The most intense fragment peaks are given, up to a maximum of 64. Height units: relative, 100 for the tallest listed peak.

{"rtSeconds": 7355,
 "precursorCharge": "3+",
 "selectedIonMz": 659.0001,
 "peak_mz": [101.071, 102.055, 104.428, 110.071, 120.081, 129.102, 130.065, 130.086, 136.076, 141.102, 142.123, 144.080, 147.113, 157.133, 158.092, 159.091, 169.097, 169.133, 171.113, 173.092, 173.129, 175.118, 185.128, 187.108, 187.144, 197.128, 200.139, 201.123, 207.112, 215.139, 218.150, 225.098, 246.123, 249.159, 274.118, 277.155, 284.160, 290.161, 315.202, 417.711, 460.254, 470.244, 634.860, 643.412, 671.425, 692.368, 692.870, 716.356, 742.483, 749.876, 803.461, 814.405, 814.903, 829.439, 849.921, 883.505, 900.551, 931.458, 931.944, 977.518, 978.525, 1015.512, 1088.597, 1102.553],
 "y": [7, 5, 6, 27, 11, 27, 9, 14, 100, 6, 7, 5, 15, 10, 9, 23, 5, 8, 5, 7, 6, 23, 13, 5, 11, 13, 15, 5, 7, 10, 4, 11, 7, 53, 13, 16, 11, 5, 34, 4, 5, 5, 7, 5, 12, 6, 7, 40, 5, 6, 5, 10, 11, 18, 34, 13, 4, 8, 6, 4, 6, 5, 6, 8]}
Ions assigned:
imm(Q)	101.07
imm(E)	102.06
imm(Y)	136.08
y1-17	158.09
y1	175.12
a2	249.16
b2	277.16
y12^2	634.86
y7	671.43
y13^2	692.37
y13^2 M+1	692.87
y14^2	749.88
y15^2	814.41
y15^2 M+1	814.90
y16^2	849.92
y9	883.51
y17^2	931.46
Best match: LYAEDDQTRPDAAVLAAR
Reliability: very high
Formula: C84H135N25O30; Theoretical neutral mass: 1973.9807 Da; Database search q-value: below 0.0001; Protein's organism: Bordetella bronchiseptica
Another precursor seems to contribute: LTSWLGGSAEPAK (2+), giving y1 147.11, b2 215.14, y2 218.15, y3 315.20, y8 716.36, y9 829.44, y11 1102.55

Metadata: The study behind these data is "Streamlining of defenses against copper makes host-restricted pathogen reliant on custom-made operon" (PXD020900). This one is from Bordetella bronchiseptica. Recorded for this sample: material: cells; medium: Stainer-Scholte medium. The peptides result from digestion with trypsin. Measurements were performed with Q Exactive as the instrument.